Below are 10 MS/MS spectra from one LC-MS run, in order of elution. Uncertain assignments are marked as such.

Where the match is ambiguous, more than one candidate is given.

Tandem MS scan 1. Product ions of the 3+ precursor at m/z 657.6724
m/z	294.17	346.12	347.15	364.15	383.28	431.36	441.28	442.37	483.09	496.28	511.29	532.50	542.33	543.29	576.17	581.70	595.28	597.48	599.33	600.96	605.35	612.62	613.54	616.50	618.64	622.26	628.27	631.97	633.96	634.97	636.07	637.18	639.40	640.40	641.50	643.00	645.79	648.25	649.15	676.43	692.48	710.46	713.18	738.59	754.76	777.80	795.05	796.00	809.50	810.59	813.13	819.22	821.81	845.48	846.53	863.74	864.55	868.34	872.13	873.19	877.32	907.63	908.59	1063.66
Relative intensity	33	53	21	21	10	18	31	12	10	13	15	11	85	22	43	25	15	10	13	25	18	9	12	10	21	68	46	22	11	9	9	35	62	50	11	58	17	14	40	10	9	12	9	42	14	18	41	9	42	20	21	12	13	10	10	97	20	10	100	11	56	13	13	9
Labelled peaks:
  676.43 y6
  431.36 y8 2+
  1063.66 y10
  532.50 y10 2+
  581.70 y11 2+
  738.59 y14 2+
  795.05 y15 2+
  863.74 y16 2+
  576.17 y16 3+
  383.28 b3
  496.28 b4
  597.48 b5
  710.46 b6
  809.50 b7
  908.59 b8
  648.25 b12 2+
  713.18 b13 2+
  813.13 b15 2+
  542.33 b15 3+
  877.32 b16 2+
  628.27 b17 3+
  810.59 b7 iso1
Likeliest peptide: (cam)-TSHITIVVSDGKEEAKEA
How sure: about even
Other contenders: TSH(cam)ITIVVSDGKEEAKEA [less likely]

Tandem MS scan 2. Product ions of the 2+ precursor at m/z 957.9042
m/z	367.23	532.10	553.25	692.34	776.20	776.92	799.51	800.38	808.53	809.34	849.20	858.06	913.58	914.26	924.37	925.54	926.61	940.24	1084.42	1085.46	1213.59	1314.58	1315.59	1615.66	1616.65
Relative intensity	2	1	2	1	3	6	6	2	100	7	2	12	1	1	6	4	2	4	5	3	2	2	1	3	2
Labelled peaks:
  367.23 y2
  553.25 y4
  924.37 y7
  1084.42 y8
  1213.59 y9
  1314.58 y10
  1615.66 y13
  808.53 y13 2+
  858.06 y14 2+
  799.51 y13-H2O 2+
  925.54 y7 iso1
  1085.46 y8 iso1
  1315.59 y10 iso1
  1616.65 y13 iso1
Likeliest peptide: ISVPGM(ox)TEC(cam)PNC(cam)GEYK(cam)
How sure: less likely
Other contenders: ISVPGM(ox)TEC(cam)PNC(cam)GE(cam)YK [less likely]; ISVP(ox)GMTEC(cam)PNC(cam)GE(cam)YK [less likely]

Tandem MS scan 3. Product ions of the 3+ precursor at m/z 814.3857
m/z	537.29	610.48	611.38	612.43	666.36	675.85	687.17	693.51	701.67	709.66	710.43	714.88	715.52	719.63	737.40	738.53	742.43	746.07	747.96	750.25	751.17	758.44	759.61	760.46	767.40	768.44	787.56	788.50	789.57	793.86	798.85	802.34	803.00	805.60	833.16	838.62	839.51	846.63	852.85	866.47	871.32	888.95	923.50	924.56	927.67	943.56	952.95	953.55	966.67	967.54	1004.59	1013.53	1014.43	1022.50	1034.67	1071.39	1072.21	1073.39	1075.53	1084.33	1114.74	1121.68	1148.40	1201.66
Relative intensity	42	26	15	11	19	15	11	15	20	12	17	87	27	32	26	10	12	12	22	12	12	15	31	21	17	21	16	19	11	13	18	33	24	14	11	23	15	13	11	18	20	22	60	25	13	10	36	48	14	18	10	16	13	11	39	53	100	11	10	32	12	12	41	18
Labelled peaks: none made
Likeliest peptide: unknown

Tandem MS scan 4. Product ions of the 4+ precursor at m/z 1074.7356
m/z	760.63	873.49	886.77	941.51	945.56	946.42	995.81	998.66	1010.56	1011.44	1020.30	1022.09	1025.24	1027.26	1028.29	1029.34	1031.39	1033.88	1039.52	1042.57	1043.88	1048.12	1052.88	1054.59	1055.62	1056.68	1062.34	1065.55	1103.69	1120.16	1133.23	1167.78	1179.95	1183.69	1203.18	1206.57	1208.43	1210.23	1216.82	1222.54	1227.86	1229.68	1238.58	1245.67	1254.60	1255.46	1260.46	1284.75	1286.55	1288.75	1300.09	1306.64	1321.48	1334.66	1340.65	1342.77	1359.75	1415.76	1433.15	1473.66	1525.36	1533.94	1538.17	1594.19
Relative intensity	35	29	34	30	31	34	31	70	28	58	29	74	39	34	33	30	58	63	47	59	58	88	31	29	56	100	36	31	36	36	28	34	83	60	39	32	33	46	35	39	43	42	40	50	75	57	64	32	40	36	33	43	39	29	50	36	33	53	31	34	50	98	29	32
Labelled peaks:
  941.51 y16 2+
  1183.69 y20 2+
  1254.60 y22 2+
  1433.15 y25 2+
  945.56 b9
  1229.68 b12
  1208.43 b23 2+
  1334.66 b37-H2O 3+
Likeliest peptide: M(ox)ADAILEGQQGVSDEEVAAEQNIDLDEKEKSEETEATEE
How sure: less likely
Other contenders: M(ox)ADAILEGQQGVSNEEVAAEQNIDLDEKEKSEETEATEE with an M+1 precursor [less likely]

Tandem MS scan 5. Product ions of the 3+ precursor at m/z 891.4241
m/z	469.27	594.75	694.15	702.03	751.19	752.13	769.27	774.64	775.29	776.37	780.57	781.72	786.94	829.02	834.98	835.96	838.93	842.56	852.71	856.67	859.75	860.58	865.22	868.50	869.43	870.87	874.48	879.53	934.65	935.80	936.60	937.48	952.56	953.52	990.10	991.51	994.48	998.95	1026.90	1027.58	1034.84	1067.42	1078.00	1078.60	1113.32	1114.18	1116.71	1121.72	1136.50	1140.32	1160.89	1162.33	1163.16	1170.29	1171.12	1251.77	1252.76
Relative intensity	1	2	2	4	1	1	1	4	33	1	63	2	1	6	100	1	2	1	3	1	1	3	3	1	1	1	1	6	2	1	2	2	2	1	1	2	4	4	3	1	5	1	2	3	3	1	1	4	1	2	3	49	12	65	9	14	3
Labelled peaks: none made
Likeliest peptide: no confident match

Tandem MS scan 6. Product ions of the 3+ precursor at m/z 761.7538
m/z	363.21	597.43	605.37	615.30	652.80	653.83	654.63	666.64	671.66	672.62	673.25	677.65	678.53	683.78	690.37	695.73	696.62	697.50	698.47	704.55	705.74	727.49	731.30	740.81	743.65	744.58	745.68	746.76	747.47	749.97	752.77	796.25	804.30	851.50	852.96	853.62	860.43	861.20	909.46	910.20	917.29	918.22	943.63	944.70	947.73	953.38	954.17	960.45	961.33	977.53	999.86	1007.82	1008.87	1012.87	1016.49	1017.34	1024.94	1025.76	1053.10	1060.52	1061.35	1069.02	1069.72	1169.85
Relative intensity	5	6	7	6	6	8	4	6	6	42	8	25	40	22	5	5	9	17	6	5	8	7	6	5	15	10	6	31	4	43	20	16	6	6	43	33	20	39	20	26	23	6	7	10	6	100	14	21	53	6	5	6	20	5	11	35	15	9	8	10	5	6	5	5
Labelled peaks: none made
Likeliest peptide: none found

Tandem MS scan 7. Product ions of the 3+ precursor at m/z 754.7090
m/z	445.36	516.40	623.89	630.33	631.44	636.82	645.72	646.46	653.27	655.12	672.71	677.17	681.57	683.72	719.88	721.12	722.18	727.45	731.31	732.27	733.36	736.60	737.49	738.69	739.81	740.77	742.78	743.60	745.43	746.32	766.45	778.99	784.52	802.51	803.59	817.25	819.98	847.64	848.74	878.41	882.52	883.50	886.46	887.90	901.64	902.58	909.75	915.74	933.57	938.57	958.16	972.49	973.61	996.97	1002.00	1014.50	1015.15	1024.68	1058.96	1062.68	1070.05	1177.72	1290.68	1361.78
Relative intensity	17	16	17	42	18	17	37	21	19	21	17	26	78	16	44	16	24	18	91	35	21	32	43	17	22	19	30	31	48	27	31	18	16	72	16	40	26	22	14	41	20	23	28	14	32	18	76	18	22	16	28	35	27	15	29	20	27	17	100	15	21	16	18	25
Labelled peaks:
  445.36 y4
  516.40 y5
  630.33 y6
  731.31 y7
  802.51 y8
  901.64 y9
  972.49 y10
  743.60 y15 2+
  878.41 b8
  1290.68 b12
  645.72 b12 2+
  1361.78 b13
  681.57 b13 2+
  766.45 b15 2+
  817.25 b16 2+
  909.75 b18 2+
  1002.00 b20 2+
  1058.96 b21 2+
  784.52 y8-H2O
  883.50 y9-H2O
  636.82 y13 2+ or b12-H2O 2+
  631.44 y6 iso1
  732.27 y7 iso1
  803.59 y8 iso1
  902.58 y9 iso1
  973.61 y10 iso1
Likeliest peptide: (cam)-SGETEDTTIADIAVATNAGQIK
How sure: about even
Other contenders: SGE(cam)TEDTTIADIAVATNAGQIK [less likely]

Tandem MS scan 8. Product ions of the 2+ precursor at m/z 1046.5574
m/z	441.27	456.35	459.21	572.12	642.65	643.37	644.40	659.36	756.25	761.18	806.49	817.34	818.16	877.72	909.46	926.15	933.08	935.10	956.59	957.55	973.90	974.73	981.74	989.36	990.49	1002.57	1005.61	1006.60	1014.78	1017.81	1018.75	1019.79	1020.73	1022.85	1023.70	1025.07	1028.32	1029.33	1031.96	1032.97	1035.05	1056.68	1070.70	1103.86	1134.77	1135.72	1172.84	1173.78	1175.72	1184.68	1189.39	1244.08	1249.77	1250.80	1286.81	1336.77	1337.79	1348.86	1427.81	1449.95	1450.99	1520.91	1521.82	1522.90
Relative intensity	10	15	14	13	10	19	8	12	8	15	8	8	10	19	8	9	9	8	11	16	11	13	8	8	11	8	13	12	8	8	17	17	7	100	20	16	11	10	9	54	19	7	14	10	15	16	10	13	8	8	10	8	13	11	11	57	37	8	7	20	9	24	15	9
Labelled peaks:
  659.36 y6
  806.49 y7
  877.72 y8
  1005.61 y9
  1134.77 y10
  1249.77 y11
  1336.77 y12
  1449.95 y13
  1520.91 y14
  761.18 y14 2+
  459.21 b4
  643.37 b6
  1286.81 b12
  441.27 b4-H2O
  644.40 b6 iso1
  1250.80 y11 iso1
  1337.79 y12 iso1
  1450.99 y13 iso1
  1521.82 y14 iso1
Likeliest peptide: M(ox)LSE(-h2o)IAISDEKAFAQLVTK
How sure: about even
Other contenders: M(ox)LS(-h2o)EIAISDEKAFAQLVTK [about even]

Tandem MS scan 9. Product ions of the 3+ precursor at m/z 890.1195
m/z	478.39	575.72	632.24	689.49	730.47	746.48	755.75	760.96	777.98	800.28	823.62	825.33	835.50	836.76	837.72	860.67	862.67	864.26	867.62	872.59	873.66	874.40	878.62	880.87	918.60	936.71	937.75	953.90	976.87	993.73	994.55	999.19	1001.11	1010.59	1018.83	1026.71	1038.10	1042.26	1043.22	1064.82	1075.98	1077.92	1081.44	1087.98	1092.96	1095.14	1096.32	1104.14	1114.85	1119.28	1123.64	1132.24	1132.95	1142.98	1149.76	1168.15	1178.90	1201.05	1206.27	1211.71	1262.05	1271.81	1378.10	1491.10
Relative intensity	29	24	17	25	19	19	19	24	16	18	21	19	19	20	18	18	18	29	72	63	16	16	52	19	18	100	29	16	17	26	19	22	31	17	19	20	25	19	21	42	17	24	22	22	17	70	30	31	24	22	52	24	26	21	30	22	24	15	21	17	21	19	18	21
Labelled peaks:
  478.39 y4
  936.71 y8
  1064.82 y9
  1178.90 y10
  836.76 b6
  1149.76 b9
  1491.10 b12
  1262.05 b21 2+
  918.60 y8-H2O
  689.49 b5-H2O or b11 2+
  937.75 y8 iso1
Likeliest peptide: (cam)-EYLPFESLILDLNQPFDVTETK
How sure: less likely

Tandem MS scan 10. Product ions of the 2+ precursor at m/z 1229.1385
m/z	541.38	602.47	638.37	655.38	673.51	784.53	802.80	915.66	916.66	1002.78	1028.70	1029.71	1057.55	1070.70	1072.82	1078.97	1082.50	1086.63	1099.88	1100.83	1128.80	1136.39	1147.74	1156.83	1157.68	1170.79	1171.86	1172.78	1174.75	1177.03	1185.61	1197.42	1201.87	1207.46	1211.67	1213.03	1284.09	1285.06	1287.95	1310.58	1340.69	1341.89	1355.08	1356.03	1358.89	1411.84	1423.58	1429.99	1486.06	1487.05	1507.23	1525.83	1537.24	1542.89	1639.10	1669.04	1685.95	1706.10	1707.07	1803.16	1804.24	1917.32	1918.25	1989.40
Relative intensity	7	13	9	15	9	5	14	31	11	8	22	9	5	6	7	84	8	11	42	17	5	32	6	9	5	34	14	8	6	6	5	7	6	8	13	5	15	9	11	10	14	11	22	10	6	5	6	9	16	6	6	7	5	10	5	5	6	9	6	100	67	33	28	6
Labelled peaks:
  602.47 y6
  673.51 y7
  802.80 y8
  1028.70 y10
  1099.88 y11
  1170.79 y12
  1284.09 y13
  1355.08 y14
  1706.10 y16
  1803.16 y17
  1917.32 y18
  1078.97 y21 2+
  1136.39 y22 2+
  541.38 b6
  655.38 b7
  1174.75 b11
  1287.95 b12
  1358.89 b13
  1429.99 b14
  784.53 y8-H2O
  1177.03 y23-H2O 2+
  638.37 b7-NH3
  1086.63 b10-NH3
  1156.83 b11-H2O
  1340.69 b13-H2O
  1411.84 b14-H2O
  1525.83 b15-NH3
  1639.10 b16-NH3
  915.66 y9 or b9
  1542.89 b15 or y15
  1029.71 y10 iso1
  1100.83 y11 iso1
  1171.86 y12 iso1
  1285.06 y13 iso1
  1356.03 y14 iso1
  1707.07 y16 iso1
  1804.24 y17 iso1
  1918.25 y18 iso1
Likeliest peptide: SVDPAANPYM(cam)ALAAILEAGLDGIK
How sure: about even

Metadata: This sample is of Staphylococcus aureus subsp. aureus str. Newman origin. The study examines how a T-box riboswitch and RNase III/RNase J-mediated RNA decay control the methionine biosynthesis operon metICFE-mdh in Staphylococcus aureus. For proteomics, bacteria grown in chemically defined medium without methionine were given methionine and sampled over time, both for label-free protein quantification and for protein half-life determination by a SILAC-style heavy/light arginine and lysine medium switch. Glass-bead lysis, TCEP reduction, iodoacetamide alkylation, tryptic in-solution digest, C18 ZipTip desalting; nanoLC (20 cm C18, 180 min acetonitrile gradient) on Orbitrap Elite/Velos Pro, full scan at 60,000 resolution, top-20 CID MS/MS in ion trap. Conditions of this sample: strain: Newman; material: cells; medium: chemically defined medium without methionine; treatment: methionine addition after methionine deprivation; dose: 10 mM methionine; time: 60 min after methionine addition; method: Orbitrap Elite, label-free. enzyme=trypsin. How were the ions fragmented? By CID. The fragment scans are low resolution (about ±0.5 m/z).